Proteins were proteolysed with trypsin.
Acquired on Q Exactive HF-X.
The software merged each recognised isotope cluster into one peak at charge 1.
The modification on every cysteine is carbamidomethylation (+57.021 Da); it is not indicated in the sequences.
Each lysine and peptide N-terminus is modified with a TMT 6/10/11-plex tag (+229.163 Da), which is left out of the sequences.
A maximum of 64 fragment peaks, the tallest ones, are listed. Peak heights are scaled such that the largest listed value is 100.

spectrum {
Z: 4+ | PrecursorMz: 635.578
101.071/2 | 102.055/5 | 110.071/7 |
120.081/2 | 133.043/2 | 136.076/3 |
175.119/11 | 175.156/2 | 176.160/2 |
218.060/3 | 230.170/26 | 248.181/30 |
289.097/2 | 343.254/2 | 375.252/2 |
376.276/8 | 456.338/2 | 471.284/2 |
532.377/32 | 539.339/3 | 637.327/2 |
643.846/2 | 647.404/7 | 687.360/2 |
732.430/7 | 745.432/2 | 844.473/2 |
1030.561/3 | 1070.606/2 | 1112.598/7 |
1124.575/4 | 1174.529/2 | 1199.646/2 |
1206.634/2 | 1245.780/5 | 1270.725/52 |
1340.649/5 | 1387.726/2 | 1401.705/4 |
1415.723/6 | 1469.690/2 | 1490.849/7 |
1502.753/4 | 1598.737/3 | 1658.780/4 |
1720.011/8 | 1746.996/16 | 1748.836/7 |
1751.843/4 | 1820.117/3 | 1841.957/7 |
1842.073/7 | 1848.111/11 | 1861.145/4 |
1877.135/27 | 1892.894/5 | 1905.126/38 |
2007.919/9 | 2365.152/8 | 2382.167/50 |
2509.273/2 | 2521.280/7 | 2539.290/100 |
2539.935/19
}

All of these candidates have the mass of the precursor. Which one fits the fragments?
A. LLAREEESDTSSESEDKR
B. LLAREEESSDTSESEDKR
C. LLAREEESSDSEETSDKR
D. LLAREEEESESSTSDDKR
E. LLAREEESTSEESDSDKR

D
How many b and y ions does each candidate match? 13 for A, 12 for B, 12 for C, 17 for D and 12 for E.

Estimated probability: 0.99
Assignments: 175.12 = y1 +R, 532.38 = y2 +K, 647.40 = y3 +D, 1124.58 = y8, 1340.65 = y10 +SE, 1469.69 = y11 +E, 1598.74 = y12 +E, 343.25 = b1 +L, 456.34 = b2 +L, 471.28 = b6(2+), 1070.61 = b7 +E, 1199.65 = b8 +E, 643.85 = b9(2+) +S, 1415.72 = b10 +E, 1502.75 = b11 +S, 1892.89 = b15, 2007.92 = b16 +D, 1387.73 = a10, 2539.29 = p, 102.06 = imm E, 230.17 = whole tag